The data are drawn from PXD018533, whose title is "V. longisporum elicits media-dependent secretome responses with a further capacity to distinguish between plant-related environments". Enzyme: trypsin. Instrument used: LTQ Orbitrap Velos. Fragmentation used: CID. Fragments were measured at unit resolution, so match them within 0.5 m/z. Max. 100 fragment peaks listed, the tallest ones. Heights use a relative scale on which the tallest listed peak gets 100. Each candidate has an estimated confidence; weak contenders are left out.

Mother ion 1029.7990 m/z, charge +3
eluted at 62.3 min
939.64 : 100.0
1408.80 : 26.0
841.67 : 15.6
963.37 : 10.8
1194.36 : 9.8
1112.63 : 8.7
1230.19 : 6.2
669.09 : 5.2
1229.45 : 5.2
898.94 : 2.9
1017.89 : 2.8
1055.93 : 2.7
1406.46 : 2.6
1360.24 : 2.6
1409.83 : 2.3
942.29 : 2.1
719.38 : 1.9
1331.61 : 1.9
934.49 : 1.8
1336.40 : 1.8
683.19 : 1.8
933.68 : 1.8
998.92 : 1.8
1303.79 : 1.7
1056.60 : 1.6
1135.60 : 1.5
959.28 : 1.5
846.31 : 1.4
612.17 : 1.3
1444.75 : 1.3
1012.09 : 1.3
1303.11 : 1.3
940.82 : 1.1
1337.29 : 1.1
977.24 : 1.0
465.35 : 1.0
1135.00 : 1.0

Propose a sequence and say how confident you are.
EAAPGGFAYINEADPFTPDFSTHFWGDK
Match confidence: 99%

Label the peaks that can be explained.
669.09 -> y(11)++, 841.67 -> y(14)++, 898.94 -> y(15)++, 1112.63 -> y(19)++, 1194.36 -> y(20)++, 1229.45 -> y(21)++, 1360.24 -> y(24)++, 1408.80 -> y(25)++, 939.64 -> y(25)+++, 963.37 -> y(26)+++, 1406.46 -> b(14)+